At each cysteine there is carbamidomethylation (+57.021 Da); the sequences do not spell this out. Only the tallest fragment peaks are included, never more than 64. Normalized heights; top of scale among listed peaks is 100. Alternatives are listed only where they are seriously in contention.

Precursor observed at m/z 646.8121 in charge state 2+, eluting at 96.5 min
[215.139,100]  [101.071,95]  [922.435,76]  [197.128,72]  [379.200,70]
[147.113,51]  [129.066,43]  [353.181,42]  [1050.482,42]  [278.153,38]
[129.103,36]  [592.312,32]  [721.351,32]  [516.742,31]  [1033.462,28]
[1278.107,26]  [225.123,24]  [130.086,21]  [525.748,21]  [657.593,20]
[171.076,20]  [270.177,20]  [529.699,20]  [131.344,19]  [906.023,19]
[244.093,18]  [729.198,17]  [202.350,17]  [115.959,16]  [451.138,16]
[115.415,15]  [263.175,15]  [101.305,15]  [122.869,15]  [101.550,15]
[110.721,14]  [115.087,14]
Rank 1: EIQSNENVTMK
Confidence: near certain
Mods: none; Formula: C52H89N15O21S; Precursor error: +1.4 ppm; Matched intensity: 64%; Bond coverage: 7 of 10; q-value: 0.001; Measured neutral mass: 1291.610 Da; Order not fixed by the main ion series: E1-I2, S4-N5, N7-V8
Peak identities:
- 101.071: Q immonium
- 129.103: y1-H2O
- 130.086: y1-NH3
- 147.113: y1
- 215.139: a2
- 225.123: b2-H2O
- 244.093: internal-NE
- 278.153: y2
- 353.181: b3-H2O
- 379.200: y3
- 516.742: y9-H2O++
- 525.748: y9++
- 592.312: y5
- 721.351: y6
- 922.435: y8
- 1033.462: y9-NH3
- 1050.482: y9

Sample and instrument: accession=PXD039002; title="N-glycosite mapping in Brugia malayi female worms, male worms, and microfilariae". Derived from Brugia malayi. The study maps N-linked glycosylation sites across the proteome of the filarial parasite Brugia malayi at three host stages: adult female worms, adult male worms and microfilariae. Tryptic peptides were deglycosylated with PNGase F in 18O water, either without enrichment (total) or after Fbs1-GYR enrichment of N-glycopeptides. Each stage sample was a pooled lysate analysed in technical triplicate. Proteolytic enzyme: trypsin. The peptides were measured on Q Exactive.